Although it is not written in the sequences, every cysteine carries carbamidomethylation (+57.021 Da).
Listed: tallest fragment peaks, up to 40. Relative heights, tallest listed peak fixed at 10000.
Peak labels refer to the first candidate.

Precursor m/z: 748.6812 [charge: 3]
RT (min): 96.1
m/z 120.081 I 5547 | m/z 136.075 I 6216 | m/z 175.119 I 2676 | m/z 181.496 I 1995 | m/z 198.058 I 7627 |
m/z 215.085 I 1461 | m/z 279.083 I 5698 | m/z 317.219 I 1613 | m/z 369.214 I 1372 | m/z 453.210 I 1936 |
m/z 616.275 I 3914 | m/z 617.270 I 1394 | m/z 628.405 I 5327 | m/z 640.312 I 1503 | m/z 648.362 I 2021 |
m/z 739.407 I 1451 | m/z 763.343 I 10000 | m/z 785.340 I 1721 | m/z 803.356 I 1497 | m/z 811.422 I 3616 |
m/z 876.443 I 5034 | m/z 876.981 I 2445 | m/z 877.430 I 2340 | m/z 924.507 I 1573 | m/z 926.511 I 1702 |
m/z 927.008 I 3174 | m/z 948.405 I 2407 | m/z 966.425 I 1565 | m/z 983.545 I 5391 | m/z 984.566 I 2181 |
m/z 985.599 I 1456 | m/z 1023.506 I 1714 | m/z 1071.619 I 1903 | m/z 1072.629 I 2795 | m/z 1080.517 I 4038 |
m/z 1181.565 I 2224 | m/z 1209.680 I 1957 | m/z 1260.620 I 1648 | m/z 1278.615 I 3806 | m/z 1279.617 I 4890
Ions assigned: 763.34 y5 | 136.08 Y immonium | 120.08 F immonium | 1279.62 y10 13C | 1080.52 y8 | 616.28 y4 | 1278.62 y10 | 175.12 y1 | 948.41 b11-H2O | 1181.57 y9 | 453.21 y3 | 785.34 b10-H2O | 1023.51 y7 | 1260.62 y10-H2O | 966.43 b11 | 803.36 b10
Proposed peptides:
1. AGTDGSAGSVYPTGFIFYYDR (0.90)
Mods: none | Formula: C103H142N24O33 | Monoisotopic mass: 2243.0171 Da | Share of listed intensity explained: 45% | Order not fixed by the main ion series: A1-V10, F15-I16, Y19-D20

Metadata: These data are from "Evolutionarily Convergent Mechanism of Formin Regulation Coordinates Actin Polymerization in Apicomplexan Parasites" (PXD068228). The biological source of the sample is Toxoplasma gondii ME49. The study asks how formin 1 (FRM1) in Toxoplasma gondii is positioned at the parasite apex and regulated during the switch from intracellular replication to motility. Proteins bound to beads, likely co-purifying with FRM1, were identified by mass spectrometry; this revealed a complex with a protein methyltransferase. Experimental condition: strain: ME49; extract: in-gel tryptic digest. Protein digestion was performed with trypsin. The instrument used was Orbitrap Eclipse.